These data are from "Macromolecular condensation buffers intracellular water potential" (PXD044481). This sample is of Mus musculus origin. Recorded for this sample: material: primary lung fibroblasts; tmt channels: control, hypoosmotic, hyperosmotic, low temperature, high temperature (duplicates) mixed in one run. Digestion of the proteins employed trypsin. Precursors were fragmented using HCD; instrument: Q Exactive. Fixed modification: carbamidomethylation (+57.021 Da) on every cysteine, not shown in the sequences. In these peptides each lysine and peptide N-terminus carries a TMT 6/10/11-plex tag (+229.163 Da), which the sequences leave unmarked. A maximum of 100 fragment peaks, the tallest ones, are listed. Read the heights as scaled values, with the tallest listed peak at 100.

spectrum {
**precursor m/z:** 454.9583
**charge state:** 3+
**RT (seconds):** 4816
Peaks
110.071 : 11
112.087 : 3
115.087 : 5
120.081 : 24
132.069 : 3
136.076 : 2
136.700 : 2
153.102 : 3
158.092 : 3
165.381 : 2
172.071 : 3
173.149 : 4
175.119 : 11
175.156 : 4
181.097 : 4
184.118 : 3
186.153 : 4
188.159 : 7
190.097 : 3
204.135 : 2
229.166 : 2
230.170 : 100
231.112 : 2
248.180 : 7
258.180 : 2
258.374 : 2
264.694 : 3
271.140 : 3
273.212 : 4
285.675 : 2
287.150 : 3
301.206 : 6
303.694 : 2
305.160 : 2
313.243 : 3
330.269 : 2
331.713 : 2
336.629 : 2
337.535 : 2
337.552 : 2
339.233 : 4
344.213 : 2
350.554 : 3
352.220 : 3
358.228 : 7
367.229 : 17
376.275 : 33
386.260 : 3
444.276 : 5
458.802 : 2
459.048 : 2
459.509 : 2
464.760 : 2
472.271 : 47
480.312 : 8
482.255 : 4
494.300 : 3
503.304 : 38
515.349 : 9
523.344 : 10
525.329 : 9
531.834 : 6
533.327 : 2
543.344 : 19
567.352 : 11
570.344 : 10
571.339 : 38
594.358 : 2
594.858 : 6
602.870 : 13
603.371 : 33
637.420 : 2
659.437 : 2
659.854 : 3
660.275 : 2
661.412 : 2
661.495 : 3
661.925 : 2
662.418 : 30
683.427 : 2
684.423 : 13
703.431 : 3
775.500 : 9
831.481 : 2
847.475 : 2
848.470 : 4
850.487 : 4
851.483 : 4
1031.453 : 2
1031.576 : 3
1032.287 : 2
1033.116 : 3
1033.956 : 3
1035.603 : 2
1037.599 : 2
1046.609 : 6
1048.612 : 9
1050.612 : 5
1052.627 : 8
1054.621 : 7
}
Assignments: [(376.275, "y1"), (531.834, "y7++"), (301.206, "b1"), (358.228, "b2"), (472.271, "b3"), (571.339, "b4"), (684.423, "b5"), (494.300, "b7++"), (515.349, "y2-NH3"), (258.180, "y2-NH3++"), (662.418, "y3-NH3"), (331.713, "y3-NH3++"), (775.500, "y4-NH3"), (273.212, "a1"), (444.276, "a3"), (543.344, "a4"), (271.140, "GNV internal"), (112.087, "imm. R-NH3"), (120.081, "imm. F"), (230.170, "intact tag")]
Interpretation: AGNVIFRK
Estimated confidence: confident, 99%
Calculated monoisotopic mass: 1361.8549 Da | Mass error: -1.3 ppm | Intensity explained: 48% | Observed mass: 1361.853 Da